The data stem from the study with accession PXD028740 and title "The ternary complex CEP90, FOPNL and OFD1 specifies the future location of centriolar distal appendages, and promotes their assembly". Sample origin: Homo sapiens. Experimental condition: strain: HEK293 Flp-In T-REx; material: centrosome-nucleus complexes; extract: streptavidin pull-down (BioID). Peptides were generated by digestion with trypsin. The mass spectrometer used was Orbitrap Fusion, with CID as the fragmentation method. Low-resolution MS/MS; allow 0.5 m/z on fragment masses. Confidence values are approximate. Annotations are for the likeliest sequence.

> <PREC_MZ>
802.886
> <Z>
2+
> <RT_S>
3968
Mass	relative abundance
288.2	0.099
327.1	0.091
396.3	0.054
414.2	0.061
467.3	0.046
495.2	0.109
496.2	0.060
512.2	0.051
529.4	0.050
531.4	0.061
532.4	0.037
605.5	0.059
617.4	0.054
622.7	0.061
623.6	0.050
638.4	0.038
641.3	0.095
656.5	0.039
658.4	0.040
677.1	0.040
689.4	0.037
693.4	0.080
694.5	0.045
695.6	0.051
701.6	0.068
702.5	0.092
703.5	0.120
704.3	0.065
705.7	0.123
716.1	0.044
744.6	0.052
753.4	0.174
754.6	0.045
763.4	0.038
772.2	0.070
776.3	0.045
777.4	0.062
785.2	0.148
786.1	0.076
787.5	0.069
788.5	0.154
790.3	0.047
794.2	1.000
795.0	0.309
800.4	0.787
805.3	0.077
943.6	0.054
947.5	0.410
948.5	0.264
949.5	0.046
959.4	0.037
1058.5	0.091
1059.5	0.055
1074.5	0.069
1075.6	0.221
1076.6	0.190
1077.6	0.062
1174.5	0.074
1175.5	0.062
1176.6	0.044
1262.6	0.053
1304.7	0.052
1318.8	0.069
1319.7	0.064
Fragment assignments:
288.2 → y(2)
327.1 → b(4)-NH3
414.2 → b(5)-NH3
512.2 → b(6)-H2O
531.4 → y(4)
641.3 → b(7)-NH3
658.4 → b(7)
703.5 → y(6)
704.3 → y(6) 13C
777.4 → a(8)
787.5 → b(8)-H2O
788.5 → b(8)-NH3
794.2 → parent-H2O++
800.4 → y(7)
805.3 → b(8)
947.5 → y(8)
948.5 → y(8) 13C
959.4 → b(10)
1058.5 → y(9)-NH3
1059.5 → y(9)-NH3 13C
1074.5 → b(11)
1075.6 → y(9)
1076.6 → y(9) 13C
1318.8 → y(12)
1319.7 → y(12) 13C
Rank 1: QGTGSVQFPGDQDLR
Estimated confidence: 0.99
Share of listed intensity explained: 62% | Cleavages seen: 8 of 14 | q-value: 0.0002 | Source protein: Cyclin-dependent kinase 12 (CDK12, Q9NYV4) | Species: Homo sapiens | Precursor neutral mass: 1603.757 Da